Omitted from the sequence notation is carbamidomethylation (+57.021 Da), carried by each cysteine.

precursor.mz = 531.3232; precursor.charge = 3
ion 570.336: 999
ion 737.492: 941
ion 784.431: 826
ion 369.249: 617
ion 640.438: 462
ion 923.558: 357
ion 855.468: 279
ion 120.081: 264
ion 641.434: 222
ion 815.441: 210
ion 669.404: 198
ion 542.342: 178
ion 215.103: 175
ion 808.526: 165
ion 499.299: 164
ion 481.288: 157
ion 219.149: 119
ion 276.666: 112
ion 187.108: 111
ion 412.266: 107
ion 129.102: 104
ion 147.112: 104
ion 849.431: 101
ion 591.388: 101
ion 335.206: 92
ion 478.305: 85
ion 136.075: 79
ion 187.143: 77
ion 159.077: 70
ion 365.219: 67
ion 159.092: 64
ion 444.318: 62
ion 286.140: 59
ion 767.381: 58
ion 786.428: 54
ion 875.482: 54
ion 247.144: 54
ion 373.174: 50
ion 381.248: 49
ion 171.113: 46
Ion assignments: 147.11 is y1, 187.14 is y3^2+, 444.32 is y4, 640.44 is y6, 737.49 is y7, 369.25 is y7^2+, 808.53 is y8, 923.56 is y9, 412.27 is b4, 499.30 is b5, 570.34 is b6, 669.40 is b7, 335.21 is b7^2+, 784.43 is b8, 855.47 is b9, 129.10 is y1-18, 481.29 is b5-18, 276.67 is b6-18^2+, 542.34 is a6, 159.08 is internal-SA, 171.11 is internal-AV, 187.11 is internal-VS, 215.10 is internal-VD, 286.14 is internal-AVD, 365.22 is internal-APPV, 373.17 is internal-SAVD, 381.25 is internal-PVAL, 478.31 is internal-PPVAL, 591.39 is internal-PPVALL
Top candidate: RGVVSAVDAPPVALLK 99%
PTMs: none
Elemental formula: C72H126N20O20
Precursor mass error: +1.3 ppm
Stretches of unproven order: R1-V4, P11-V12

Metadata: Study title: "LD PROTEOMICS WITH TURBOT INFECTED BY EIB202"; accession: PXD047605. Source species: Scophthalmus maximus. The sample: material: liver lipid droplets; time: 48 hours post-injection; treatment: PBS injection (control). The peptides come from proteins digested with trypsin. Fragmentation: HCD; instrument: Q Exactive HF.